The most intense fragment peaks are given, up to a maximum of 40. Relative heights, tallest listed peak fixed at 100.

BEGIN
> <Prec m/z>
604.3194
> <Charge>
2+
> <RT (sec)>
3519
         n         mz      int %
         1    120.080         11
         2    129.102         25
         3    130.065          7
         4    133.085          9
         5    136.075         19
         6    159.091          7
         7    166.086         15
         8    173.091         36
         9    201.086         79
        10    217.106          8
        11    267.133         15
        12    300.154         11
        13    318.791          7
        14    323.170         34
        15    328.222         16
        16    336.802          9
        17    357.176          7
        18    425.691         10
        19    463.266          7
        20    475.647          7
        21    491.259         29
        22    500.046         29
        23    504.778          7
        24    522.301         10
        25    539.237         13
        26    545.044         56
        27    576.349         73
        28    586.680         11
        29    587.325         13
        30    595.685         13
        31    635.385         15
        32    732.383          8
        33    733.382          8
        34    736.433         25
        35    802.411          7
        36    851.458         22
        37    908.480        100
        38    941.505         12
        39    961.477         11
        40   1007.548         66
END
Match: AEVGDTIRVTF
ID confidence: 99%
Could also be: nothing close
Modified residues: none
Formula: C53H86N14O18
Matched intensity: 49%
Bond coverage: 8 of 10
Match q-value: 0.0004
Residues the ladder does not order: A1-E2, R8-V9
Peaks accounted for:
y8 908.480
b2 201.086
y9 1007.548
a2 173.091
y6 736.433
y7 851.458
y1 166.086
y5 635.385
y2 267.133
b9 941.505
b3 300.154
immonium F 120.080
y4 522.301
b4 357.176

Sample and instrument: The sample material stems from Homo sapiens. HLA ligandomics of clear cell renal cell carcinoma tumors, paired non-tumor kidney tissue and benign tissues was used to find tumor-exclusive HLA-presented peptides. These were intersected with ccRCC-enriched pathway genes from transcriptomics to propose immunotherapy targets. Experimental condition: material: tumor tissue; clinical group: clear cell renal cell carcinoma; extract: HLA class I peptides (W6/32 immunoprecipitation). These are peptides measured without any protease digest. Spectra were recorded on LTQ Orbitrap using HCD fragmentation.